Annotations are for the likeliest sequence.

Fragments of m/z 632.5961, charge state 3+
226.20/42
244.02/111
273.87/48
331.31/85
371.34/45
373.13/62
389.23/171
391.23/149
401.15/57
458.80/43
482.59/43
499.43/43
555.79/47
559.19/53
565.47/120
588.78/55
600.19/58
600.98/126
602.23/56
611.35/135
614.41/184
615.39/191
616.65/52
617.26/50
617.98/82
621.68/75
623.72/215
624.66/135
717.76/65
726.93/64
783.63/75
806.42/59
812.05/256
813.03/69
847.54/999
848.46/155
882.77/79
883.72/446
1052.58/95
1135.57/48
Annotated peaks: none
Call: unassigned

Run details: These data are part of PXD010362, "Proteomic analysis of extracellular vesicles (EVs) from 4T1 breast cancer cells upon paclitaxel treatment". Source organism: Mus musculus. EVs isolated from conditioned EV-depleted medium by sequential ultracentrifugation; 17 µg protein digested in solution, StageTip desalted; nano-RP LC (Ultimate 3000) coupled to LTQ Orbitrap Elite, LC-MS/MS. Sample details: strain: 4T1; material: extracellular vesicles; treatment: vehicle (cremophor); time: 72 h; medium: EV-depleted medium with 5% FBS. The instrument in this experiment was LTQ Orbitrap Elite. The fragment scans are low resolution (about ±0.5 m/z).